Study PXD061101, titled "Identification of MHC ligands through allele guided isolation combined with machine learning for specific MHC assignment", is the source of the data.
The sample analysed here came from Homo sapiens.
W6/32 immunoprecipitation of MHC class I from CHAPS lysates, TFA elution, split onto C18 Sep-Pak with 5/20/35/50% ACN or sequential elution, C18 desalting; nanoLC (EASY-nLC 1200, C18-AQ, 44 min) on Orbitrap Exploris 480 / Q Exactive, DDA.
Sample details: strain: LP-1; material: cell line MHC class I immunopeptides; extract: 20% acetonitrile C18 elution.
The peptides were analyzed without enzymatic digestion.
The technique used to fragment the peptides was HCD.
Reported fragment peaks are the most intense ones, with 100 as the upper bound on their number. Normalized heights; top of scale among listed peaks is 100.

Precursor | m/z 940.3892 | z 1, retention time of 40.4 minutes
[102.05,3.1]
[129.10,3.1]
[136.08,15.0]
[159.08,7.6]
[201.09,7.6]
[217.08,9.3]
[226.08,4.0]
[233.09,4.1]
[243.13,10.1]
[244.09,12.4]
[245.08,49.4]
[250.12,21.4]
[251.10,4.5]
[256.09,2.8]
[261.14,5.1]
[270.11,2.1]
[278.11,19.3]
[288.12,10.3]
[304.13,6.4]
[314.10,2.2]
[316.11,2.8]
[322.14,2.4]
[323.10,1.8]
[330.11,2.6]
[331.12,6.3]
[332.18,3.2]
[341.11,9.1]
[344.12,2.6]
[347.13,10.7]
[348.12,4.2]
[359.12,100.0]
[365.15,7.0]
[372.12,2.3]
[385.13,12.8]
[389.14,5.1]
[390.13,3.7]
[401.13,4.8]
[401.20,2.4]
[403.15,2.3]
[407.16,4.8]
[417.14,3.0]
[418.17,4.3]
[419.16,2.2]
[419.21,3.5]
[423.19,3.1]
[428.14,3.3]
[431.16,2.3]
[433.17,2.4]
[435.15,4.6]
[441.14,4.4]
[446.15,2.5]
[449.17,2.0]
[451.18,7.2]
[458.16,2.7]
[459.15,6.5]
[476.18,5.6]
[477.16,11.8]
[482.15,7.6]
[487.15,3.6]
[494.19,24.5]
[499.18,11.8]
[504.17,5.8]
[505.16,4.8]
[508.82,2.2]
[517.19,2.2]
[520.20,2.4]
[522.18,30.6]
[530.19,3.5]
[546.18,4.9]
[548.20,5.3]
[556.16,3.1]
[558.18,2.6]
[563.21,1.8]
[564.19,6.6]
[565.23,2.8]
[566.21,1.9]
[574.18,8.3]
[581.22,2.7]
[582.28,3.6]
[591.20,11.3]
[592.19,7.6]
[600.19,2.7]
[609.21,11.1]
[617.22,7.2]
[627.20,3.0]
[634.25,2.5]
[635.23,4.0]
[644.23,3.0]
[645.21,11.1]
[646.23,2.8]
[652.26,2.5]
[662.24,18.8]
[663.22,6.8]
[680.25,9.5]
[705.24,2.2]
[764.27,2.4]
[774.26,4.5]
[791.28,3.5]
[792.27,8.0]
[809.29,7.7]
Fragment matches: y_2 +EL (261.14) | y_3 +A (332.18) | y_4 +S (419.21) | y_5 +Y (582.28) | b_2 +DE (245.08) | b_3 +N (359.12) | b_4 +Y (522.18) | b_5 +S (609.21) | b_6 +A (680.25) | b_7 +E (809.29) | y_2-18 (243.13) | y_4-18 (401.20) | b_4-18 (504.17) | b_4-17 (505.16) | b_5-18 (591.20) | b_5-17 (592.19) | b_6-18 (662.24) | b_6-17 (663.22) | b_7-18 (791.28) | b_7-17 (792.27) | a_2 (217.08) | a_3 (331.12) | a_4 (494.19) | a_5 (581.22) | a_6 (652.26) | int. SA (159.08) | int. AE (201.09) | int. EN-18 (226.08) | int. YS-18 (233.09) | int. EN (244.09) | int. NY-28 (250.12) | int. YS (251.10) | int. SAE-18 (270.11) | int. NY (278.11) | int. SAE (288.12) | int. YSA-18 (304.13) | int. YSA (322.14) | int. NYS-18 (347.13) | int. NYS (365.15) | int. ENY-18 (389.14) | int. ENY (407.16) | int. YSAE (451.18) | immonium E (102.05) | immonium Y (136.08)
Best hit: DENYSAEL, very high, 99%
Mods: none; Chemical formula: C39H57N9O18; Monoisotopic mass: 939.3822 Da; Precursor mass error: -0.2 ppm; Intensity explained: 68%; Cleavages seen: 6 of 7; Neutral mass: 939.382 Da